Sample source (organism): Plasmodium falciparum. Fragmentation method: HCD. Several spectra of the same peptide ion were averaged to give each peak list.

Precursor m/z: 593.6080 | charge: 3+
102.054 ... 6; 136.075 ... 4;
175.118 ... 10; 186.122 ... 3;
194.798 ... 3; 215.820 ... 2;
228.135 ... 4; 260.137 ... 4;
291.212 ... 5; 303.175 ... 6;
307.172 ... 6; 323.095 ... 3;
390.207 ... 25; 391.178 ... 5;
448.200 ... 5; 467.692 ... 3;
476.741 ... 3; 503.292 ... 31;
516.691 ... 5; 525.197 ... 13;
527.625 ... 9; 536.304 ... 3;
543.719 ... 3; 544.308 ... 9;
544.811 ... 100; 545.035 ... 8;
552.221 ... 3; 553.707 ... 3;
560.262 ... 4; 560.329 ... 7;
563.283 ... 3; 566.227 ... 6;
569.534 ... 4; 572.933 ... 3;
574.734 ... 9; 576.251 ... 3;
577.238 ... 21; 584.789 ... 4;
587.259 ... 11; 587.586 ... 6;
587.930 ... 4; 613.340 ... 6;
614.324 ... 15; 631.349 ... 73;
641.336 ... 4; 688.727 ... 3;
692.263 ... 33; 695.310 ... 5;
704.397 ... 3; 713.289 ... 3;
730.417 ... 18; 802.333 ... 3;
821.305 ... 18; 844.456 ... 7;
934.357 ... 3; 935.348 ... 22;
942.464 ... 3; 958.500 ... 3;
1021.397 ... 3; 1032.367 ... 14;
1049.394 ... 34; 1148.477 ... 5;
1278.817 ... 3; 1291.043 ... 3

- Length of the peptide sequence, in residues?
  Peptide length = 14 residues.

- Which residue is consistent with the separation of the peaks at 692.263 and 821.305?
  The observed gap, 129.042, agrees with the residue mass of glutamate (E), 129.043.

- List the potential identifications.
  * (itraq4)-DMGEDENNVQLSQR 99%

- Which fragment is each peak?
  * 102.054 = imm. E
* 175.118 = y1
* 228.135 = int VQ
* 260.137 = b1
* 303.175 = y2
* 307.172 = y5-H2O 2+
* 390.207 = y3
* 391.178 = b2
* 448.200 = b3
* 503.292 = y4
* 577.238 = b4
* 587.930 = p-NH3 3+
* 613.340 = y5-H2O
* 614.324 = y5-NH3
* 631.349 = y5
* 692.263 = b5
* 730.417 = y6
* 821.305 = b6
* 844.456 = y7
* 935.348 = b7
* 958.500 = y8
* 1021.397 = a8
* 1032.367 = b8-NH3
* 1049.394 = b8

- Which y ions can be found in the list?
  y1, y2, y3, y4, y5, y6, y7 and y8.

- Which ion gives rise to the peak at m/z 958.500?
  The ion y8 accounts for m/z 958.500: the last 8 residues (NNVQLSQR), charge 1+.

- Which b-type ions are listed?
  b1, b2, b3, b4, b5, b6, b7 and b8.